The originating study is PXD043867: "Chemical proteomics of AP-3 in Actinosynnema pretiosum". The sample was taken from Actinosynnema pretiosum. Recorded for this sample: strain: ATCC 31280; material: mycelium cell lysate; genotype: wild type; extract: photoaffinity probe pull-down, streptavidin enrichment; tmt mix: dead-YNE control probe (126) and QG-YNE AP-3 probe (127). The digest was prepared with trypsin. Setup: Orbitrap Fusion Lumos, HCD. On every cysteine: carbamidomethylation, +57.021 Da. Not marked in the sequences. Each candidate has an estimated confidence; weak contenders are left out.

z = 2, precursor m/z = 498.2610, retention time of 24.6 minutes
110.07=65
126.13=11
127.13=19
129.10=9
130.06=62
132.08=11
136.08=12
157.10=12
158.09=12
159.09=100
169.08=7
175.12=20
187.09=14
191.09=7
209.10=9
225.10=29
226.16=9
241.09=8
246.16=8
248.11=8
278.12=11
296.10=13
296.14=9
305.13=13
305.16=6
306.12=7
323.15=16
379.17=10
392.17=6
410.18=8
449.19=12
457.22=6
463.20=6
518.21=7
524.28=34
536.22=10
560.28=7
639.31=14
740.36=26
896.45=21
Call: VGVTDTTFR (near certain, 99%)
Elemental formula: C43H70N12O15 | Intensity explained: 23% | Cleavages seen: 6 of 8 | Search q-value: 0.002 | From protein: Pyruvate carboxylase (KCV87_26065, A0AA45R2K7) | Residues: 525-533 | Precursor neutral mass: 994.507 Da | Stretches of unproven order: T6-F8
Fragment annotation: y1 175.12, y4 524.28, y5 639.31, y6 740.36, y8 896.45, b2 157.10, y1-NH3 158.09, y2-NH3 305.16, a2 129.10